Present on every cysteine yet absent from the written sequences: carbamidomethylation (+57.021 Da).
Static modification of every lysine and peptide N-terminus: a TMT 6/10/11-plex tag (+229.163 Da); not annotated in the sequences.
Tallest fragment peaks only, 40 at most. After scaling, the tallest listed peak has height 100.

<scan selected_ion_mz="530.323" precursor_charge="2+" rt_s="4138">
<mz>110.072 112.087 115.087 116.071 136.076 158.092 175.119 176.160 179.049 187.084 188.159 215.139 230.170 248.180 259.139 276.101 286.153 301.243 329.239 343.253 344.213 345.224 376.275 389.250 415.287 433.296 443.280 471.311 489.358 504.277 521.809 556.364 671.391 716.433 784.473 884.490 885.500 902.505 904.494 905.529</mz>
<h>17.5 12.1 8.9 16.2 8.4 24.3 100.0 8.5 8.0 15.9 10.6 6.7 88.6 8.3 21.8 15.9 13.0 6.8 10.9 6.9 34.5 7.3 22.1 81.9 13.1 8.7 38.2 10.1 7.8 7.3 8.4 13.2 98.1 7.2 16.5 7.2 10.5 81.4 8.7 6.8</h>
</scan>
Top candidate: NVIVTER (fairly high)
PTMs: only the fixed ones
Formula: C43[13C]4H83N12[15N]O14
Share of listed intensity explained: 40%
Bonds covered: 4 of 6
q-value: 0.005
Specificity: one end was not made by the enzyme
Annotation: 175.119: y1, 504.277: y4, 716.433: y6, 344.213: b1, 443.280: b2, 556.364: b3, 158.092: y1-17, 286.153: y2-18, 415.287: a2, 521.809: p-17^2, 112.087: imm R-17, 230.170: whole tag

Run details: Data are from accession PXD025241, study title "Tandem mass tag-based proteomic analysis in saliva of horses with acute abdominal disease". organism=Equus caballus. The study asks how the salivary proteome of horses changes with acute abdominal disease, to find possible biomarkers. Saliva from diseased horses and healthy horses was labelled with TMT 6-plex and run in multiplexed sets, each containing a pooled internal standard. Saliva collected by Salivette; acetone precipitation, DTT reduction, iodoacetamide alkylation, trypsin digestion, TMT 6-plex labelling with pooled internal standard; nano-LC (UltiMate 3000 RSLCnano) with Q Exactive Plus MS/MS. The sample: material: saliva; mixed conditions: acute abdominal disease and healthy horses with pooled internal standard. Enzyme: trypsin. Mass spectrometer used: Q Exactive Plus.